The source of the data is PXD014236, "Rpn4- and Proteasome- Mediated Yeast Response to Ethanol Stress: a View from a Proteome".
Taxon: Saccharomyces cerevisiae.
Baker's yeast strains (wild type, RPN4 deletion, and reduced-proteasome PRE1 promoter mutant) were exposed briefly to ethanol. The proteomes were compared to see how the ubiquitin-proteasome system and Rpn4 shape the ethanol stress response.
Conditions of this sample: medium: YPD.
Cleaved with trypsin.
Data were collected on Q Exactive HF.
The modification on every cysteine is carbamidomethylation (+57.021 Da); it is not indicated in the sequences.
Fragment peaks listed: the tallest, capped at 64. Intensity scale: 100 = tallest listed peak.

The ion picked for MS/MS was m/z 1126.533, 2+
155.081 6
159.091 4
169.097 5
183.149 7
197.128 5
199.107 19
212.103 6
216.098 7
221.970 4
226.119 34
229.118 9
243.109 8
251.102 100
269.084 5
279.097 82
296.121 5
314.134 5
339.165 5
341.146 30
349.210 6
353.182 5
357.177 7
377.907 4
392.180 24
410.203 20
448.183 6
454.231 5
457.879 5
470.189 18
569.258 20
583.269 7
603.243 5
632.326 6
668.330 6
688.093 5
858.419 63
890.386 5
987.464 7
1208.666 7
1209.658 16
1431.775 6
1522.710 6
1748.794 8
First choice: DYLLPESNGYLEPENELEK
Confidence: 0.85
Could also be: something else [0.15]
Mods: none
Elemental formula: C100H150N22O37
Theoretical neutral mass: 2251.0532 Da
Explained intensity: 58%
Cleavages seen: 5 of 18
From protein: U3 small nucleolar RNA-associated protein 7 (UTP7, P40055)
Taxon: Saccharomyces cerevisiae
Cleavage: one end was not made by the enzyme
Order not fixed by the main ion series: D1-Y2, L4-L11, P13-E14, N15-K19
Annotation:
251.102,a2
279.097,b2
314.134,PES internal
339.165,NEL-H2O internal
341.146,PEN internal
357.177,NEL internal
392.180,b3
470.189,EPEN internal
583.269,PENEL internal
632.326,y5
858.419,y7
987.464,y8